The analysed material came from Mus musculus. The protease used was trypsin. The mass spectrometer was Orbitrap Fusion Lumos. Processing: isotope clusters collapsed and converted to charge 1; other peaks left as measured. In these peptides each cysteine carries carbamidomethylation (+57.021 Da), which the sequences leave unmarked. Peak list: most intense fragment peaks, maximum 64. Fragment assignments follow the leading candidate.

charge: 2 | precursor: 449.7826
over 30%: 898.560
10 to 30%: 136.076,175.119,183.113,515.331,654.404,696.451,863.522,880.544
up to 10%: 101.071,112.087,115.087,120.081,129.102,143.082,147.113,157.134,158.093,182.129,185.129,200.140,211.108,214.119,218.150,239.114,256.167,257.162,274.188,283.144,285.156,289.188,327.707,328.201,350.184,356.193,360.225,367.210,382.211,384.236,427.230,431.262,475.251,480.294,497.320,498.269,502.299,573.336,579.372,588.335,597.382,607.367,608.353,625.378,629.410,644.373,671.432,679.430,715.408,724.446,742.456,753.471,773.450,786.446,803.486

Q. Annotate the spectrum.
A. 175.119 y1 +R; 274.188 y2 +V; 515.331 y4 +LQ; 671.432 y5 +R; 384.236 b3 +QVR; 497.320 b4 +L; 625.378 b5 +Q; 724.446 b6 +V; 158.093 y1-NH3; 257.162 y2-NH3; 654.404 y5-NH3; 327.707 y5-NH3++; 753.471 y6-NH3; 211.108 b2-NH3; 367.210 b3-NH3; 480.294 b4-NH3; 607.367 b5-H2O; 608.353 b5-NH3; 101.071 a1; 200.140 a2; 597.382 a5; 696.451 a6; 898.560 parent; 112.087 imm(R-NH3)

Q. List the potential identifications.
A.
1. QVRLQVR (99%)

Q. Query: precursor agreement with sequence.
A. Taking 449.7827 as the calculated m/z, the error equals -0.2 ppm.

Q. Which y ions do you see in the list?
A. y1, y2, y4 and y5.

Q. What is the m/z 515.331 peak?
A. The signal at m/z 515.331 is annotated y4: the last 4 residues (LQVR), charge 1+.